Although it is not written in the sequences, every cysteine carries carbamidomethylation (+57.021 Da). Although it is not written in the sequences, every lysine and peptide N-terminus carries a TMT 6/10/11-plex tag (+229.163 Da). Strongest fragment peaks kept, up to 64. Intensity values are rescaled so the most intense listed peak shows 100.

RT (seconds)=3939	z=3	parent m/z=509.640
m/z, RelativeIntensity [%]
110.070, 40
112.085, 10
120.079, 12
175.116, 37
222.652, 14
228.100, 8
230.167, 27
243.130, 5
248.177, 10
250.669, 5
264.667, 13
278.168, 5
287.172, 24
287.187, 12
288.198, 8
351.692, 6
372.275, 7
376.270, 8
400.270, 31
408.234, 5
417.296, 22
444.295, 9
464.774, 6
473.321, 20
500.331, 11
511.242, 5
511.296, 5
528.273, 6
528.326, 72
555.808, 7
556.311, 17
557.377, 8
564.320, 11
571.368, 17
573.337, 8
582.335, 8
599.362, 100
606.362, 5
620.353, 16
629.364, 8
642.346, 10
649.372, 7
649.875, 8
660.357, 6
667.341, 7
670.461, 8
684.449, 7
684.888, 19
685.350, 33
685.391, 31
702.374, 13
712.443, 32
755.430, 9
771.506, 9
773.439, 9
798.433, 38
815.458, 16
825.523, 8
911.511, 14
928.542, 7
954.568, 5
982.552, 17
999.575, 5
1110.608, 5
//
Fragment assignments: 175.116 is y1; 288.198 is y2; 444.295 is y3; 222.652 is y3²⁺; 573.337 is y4; 287.172 is y4²⁺; 702.374 is y5; 351.692 is y5²⁺; 815.458 is y6; 408.234 is y6²⁺; 928.542 is y7; 464.774 is y7²⁺; 999.575 is y8; 564.320 is y9²⁺; 287.187 is b1; 400.270 is b2; 528.326 is b3; 599.362 is b4; 712.443 is b5; 825.523 is b6; 954.568 is b7; 620.353 is b9²⁺; 556.311 is y4-NH3; 278.168 is y4-H2O²⁺; 685.350 is y5-NH3; 798.433 is y6-NH3; 911.511 is y7-NH3; 982.552 is y8-NH3; 1110.608 is y9-NH3; 555.808 is y9-NH3²⁺; 511.296 is b3-NH3; 582.335 is b4-NH3; 372.275 is a2; 500.331 is a3; 571.368 is a4; 684.449 is a5; 243.130 is internal LE; 112.085 is imm R-NH3; 230.167 is intact tag
Suggested sequence: GLQALLEERIR
Conf.: secure
Molecular formula: C64[13C]4H120N19[15N]O19; Theoretical neutral mass: 1525.9143 Da; Intensity explained: 70%; Taxon: Mus musculus; Stretches of unproven order: none

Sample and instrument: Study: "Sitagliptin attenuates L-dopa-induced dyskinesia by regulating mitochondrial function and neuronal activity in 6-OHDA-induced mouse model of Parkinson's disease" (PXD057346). The sample was taken from Mus musculus. Recorded for this sample: run type: fraction series; material: striatum; mixed conditions: vehicle + L-dopa and sitagliptin + L-dopa; fraction: fraction 11. The protein sample was treated with trypsin for digestion. Tandem mass spectra were obtained on Orbitrap Exploris 240 by means of HCD fragmentation.